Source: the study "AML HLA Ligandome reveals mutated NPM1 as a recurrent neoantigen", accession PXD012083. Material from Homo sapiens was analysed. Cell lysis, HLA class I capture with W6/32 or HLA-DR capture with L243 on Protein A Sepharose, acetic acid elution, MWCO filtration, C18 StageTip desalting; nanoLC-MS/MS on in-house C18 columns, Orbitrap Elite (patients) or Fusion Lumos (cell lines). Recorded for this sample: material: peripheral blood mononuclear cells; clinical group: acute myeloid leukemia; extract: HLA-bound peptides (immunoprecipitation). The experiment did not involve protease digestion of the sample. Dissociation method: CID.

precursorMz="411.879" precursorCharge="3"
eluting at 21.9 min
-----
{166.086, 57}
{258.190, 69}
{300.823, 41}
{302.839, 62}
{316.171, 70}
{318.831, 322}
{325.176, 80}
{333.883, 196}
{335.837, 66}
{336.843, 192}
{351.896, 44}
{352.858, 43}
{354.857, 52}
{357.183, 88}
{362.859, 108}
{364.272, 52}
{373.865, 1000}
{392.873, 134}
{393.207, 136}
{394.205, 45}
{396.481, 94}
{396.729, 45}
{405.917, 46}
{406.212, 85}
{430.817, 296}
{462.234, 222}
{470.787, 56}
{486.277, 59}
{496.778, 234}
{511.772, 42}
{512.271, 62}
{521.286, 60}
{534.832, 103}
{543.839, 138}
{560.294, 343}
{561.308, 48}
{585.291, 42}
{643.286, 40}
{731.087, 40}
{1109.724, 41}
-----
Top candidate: GGPVHHQAQRF (0.99)
Elemental formula: C54H80N20O14 | Calculated mass: 1232.6163 Da | Share of listed intensity explained: 46% | Backbone bonds with an ion: 7 of 10 | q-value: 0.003 | From protein: ELAV-like protein 1 (ELAVL1, Q15717) | Taxon: Homo sapiens
Labelled peaks:
y1 +F	166.086
y4 +AQR	521.286
y5++ +Q	325.176
y7++ +HH	462.234
y8++ +V	511.772
y9++ +P	560.294
y9+++	373.865
y10+++ +G	392.873
b6	585.291
b7++ +Q	357.183
precursor-NH3+++	406.212
y10+++ 13C	393.207